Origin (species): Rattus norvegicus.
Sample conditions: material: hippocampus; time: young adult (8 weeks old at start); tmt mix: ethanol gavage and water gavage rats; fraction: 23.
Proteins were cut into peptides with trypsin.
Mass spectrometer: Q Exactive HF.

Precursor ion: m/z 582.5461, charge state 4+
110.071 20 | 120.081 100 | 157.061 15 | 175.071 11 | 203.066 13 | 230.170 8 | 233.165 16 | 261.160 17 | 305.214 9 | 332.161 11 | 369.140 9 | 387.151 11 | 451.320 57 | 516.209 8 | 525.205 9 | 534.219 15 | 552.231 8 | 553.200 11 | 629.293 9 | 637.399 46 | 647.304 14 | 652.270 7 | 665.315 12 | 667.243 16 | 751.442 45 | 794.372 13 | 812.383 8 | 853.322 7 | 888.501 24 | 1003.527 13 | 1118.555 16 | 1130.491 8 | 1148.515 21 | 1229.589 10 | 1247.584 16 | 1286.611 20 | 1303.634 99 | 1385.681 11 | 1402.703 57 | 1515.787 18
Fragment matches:
- 451.320: y1+ +K[TMTpro]
- 637.399: y2+ +W
- 751.442: y3+ +N
- 888.501: y4+ +H
- 1003.527: y5+ +D
- 1118.555: y6+ +D
- 1303.634: y8+ +GQ
- 1402.703: y9+ +V
- 1515.787: y10+ +L
- 203.066: b2+ +SD
- 552.231: b5+ +TTF
- 665.315: b6+ +L
- 812.383: b7+ +F
- 1229.589: y7-NH3+
- 1286.611: y8-NH3+
- 1385.681: y9-NH3+
- 387.151: b4-H2O+
- 534.219: b5-H2O+
- 647.304: b6-H2O+
- 794.372: b7-H2O+
- 175.071: a2+
- 233.165: internal-FL-CO
- 261.160: internal-FL
- 110.071: imm. H
- 120.081: imm. F
- 305.214: whole tag
Sequence: SDTTFLFLVGQDDHNWK[TMTpro], probability 99%
Modifications: a TMTpro tag on K17 | Formula: C100[13C]7H156N24[15N]2O32 | Mass error: -0.1 ppm | Intensity explained: 81% | Backbone bonds with an ion: 12 of 16 | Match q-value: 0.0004 | Neutral mass: 2326.155 Da | Stretches of unproven order: S1-D2, T3-F5, G10-Q11